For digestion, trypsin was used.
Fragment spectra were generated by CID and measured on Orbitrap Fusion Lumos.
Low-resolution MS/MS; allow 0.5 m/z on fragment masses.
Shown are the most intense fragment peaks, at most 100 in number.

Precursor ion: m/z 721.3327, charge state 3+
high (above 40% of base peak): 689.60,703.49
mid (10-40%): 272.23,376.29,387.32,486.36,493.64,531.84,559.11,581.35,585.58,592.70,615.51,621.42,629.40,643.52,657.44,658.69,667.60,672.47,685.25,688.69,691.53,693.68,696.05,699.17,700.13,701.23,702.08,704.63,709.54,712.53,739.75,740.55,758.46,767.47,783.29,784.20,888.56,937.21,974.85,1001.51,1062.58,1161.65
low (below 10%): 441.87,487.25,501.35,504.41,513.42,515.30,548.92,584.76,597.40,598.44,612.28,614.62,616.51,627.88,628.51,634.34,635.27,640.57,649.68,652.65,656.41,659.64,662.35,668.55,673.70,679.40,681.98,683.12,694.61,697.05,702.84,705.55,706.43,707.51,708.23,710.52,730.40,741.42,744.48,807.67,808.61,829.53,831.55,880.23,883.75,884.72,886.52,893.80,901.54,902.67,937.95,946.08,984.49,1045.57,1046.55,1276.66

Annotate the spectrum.
- y2 +PR, 272.23
- y3 +D, 387.32
- y4 +Q, 515.30
- y5 +N, 629.40
- y6 +E, 758.46
- y7 +Q, 886.52
- y8 +D, 1001.51
- y8 2+, 501.35
- b6, 643.52
- b7 +T, 744.48
- b8 +S, 831.55
- b10 +C[Carbamidomethyl]A, 1062.58
- b10 2+, 531.84
- b11 +V, 1161.65
- b11 2+, 581.35
- b12 +D, 1276.66
- b14 2+ +QE, 767.47
- b16 2+ +NQ, 888.56
- b17 2+ +D, 946.08
- y8-NH3, 984.49
- b17-H2O 2+, 937.21

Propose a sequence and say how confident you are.
TPFPTVTSC[Carbamidomethyl]AVDQENQDPR
Estimated confidence: very high

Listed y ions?
y2, y3, y4, y5, y6, y7 and y8.